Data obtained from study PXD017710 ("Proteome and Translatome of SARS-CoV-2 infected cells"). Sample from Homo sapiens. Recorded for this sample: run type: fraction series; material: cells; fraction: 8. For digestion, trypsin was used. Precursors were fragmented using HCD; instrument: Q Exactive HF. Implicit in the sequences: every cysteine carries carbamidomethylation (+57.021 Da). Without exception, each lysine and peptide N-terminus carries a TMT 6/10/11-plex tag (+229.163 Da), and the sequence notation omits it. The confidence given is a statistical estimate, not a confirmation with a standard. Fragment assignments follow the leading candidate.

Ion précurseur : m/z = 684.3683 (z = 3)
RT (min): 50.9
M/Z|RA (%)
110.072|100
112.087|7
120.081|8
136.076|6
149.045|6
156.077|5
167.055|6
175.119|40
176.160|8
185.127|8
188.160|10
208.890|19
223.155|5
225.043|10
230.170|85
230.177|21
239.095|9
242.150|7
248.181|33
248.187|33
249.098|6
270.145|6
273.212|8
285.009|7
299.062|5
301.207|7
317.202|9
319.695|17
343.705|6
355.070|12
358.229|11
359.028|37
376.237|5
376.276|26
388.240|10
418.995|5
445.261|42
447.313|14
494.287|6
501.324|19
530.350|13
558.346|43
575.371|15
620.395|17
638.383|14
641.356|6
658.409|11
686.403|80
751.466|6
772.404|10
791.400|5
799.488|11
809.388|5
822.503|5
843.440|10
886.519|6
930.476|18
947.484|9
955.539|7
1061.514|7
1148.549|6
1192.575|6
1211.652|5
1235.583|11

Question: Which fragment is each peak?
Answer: 112.09 -> Imm-R-NH3, 175.12 -> y1, 230.17 -> tag ion, 273.21 -> a1, 301.21 -> b1, 358.23 -> b2, 445.26 -> b3, 530.35 -> a4, 558.35 -> b4, 658.41 -> a5, 686.40 -> b5, 772.40 -> y7-NH3, 799.49 -> b6, 843.44 -> y8-NH3, 886.52 -> b7, 930.48 -> y9-NH3, 955.54 -> b8-H2O, 1061.51 -> y10-NH3, 1148.55 -> y11-NH3, 1235.58 -> y12-NH3

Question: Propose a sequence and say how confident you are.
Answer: AGSLQLSSMSAGNSSLRR
Match confidence: 99%